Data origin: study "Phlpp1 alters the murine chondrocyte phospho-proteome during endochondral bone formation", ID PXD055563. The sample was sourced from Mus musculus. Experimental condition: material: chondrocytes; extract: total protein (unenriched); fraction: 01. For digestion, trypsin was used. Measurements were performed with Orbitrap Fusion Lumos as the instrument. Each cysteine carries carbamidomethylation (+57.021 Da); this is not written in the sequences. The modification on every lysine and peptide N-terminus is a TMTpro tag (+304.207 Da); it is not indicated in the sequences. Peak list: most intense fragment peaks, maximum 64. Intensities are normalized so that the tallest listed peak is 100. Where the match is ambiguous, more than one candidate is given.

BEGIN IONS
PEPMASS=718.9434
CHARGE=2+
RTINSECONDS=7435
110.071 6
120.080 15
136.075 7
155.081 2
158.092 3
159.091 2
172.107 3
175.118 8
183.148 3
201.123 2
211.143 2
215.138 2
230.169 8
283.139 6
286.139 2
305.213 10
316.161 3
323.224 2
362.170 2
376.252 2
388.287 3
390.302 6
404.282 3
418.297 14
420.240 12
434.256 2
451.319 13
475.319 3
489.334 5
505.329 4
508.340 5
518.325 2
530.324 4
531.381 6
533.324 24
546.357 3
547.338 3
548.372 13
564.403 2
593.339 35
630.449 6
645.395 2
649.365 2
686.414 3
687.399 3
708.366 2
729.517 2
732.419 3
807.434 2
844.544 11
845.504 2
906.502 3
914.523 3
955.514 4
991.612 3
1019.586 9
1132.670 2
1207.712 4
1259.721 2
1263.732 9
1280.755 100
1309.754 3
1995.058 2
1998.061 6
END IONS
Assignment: ILVVDFLTGR - 0.99
Modifications: only the fixed ones
Elemental formula: C61[13C]7H114N14[15N]2O17
Calculated monoisotopic mass: 1435.8723 Da
Precursor mass error: -0.1 ppm
Share of listed intensity explained: 32%
Bond coverage: 7 of 9
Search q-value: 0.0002
Protein: DNA repair endonuclease XPF (Ercc4, Q9QZD4)
Taxon: Mus musculus
Precursor neutral mass: 1435.872 Da
Residues whose order the peaks leave open: L7-G9
Interpreted peaks:
120.080,Imm-F
158.092,y1-NH3
175.118,y1
305.213,whole tag
316.161,y3-NH3
362.170,internal VDF
390.302,a1
418.297,b1
531.381,b2
593.339,y5
630.449,b3
708.366,y6
729.517,b4
807.434,y7
844.544,b5
906.502,y8
991.612,b6
1019.586,y9